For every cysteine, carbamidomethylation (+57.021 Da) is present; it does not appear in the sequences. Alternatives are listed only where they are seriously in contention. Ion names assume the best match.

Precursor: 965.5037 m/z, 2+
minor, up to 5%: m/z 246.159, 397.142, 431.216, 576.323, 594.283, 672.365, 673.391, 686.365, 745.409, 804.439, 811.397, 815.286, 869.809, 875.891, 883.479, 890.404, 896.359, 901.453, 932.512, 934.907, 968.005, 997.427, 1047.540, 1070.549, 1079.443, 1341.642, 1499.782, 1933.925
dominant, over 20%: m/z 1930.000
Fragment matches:
- y2, 246.16
- b8, 804.44
- y8, 883.48
- b9, 932.51
- b10, 1047.54
- y13, 1499.78
- prec, 1930.00
Proposed peptide: TSGGKPLYKDPTQPVDAR
Estimated probability: 0.90
Modifications: none
Chemical formula: C84H136N24O28
Precursor error: -1.4 ppm
Bond coverage: 5 of 17
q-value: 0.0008
Taxon: Caulobacter vibrioides
Measured neutral mass: 1928.993 Da
Residues the ladder does not order: T1-K5, P6-Y8, P11-D16, A17-R18

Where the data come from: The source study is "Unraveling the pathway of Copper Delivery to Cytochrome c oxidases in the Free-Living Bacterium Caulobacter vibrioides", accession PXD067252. Material from Caulobacter vibrioides NA1000 was analysed. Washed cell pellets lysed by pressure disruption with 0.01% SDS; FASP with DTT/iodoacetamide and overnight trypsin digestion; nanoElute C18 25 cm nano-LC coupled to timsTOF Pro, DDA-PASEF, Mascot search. Enzyme used for proteolysis: trypsin. For these measurements the instrument was timsTOF Pro.